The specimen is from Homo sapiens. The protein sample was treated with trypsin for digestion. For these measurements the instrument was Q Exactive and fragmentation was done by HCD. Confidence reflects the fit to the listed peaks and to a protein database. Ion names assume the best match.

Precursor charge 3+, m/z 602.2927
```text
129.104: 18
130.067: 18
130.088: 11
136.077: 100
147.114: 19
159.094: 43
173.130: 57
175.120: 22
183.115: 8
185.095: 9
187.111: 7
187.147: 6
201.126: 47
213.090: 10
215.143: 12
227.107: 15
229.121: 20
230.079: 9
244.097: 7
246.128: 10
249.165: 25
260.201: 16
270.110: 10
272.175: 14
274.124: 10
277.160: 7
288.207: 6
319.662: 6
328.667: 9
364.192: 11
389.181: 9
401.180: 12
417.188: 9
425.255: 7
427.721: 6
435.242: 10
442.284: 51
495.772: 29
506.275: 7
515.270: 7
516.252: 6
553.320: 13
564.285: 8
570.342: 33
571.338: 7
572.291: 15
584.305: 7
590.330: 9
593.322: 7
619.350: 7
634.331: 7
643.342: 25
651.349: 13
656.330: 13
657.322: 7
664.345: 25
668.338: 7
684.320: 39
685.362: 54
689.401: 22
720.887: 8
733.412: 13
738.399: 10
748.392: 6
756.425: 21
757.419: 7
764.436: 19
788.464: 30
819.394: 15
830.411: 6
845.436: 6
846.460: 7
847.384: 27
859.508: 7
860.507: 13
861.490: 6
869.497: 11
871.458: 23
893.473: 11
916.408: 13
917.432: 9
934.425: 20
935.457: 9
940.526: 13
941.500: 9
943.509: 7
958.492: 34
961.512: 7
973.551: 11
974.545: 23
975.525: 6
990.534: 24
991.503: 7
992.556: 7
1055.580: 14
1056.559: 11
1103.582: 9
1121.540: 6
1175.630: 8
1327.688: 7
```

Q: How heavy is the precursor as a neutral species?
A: Taking the proton mass 1.00728 off the m/z and then multiplying by 3 gives 1803.856 Da.

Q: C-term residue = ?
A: R, that is, arginine.

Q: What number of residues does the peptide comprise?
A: Residues: 14.

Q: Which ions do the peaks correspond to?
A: 136.077 is imm(Y) | 159.094 is imm(W) | 175.120 is y1 | 277.160 is y5-17^2 | 288.207 is y2 | 401.180 is b3 | 425.255 is y4-17 | 427.721 is y7-17^2 | 442.284 is y4 | 553.320 is y5-17 | 570.342 is y5 | 668.338 is y6-17 | 684.320 is b5 | 685.362 is y6 | 819.394 is a6 | 847.384 is b6 | 871.458 is y7 | 916.408 is b7-18 | 934.425 is b7 | 958.492 is y8 | 1121.540 is y9

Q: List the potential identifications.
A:
* ERDPWYSWDQPGLR (prob. 0.99)

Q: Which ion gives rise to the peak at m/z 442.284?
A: What appears at m/z 442.284 is y4, namely the last 4 residues (PGLR), charge 1+.

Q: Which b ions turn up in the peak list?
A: b3, b5, b6 and b7.

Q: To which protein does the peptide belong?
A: NADH dehydrogenase [ubiquinone] 1 beta subcomplex subunit 8, mitochondrial (NDUFB8, O95169), residues 85 to 98.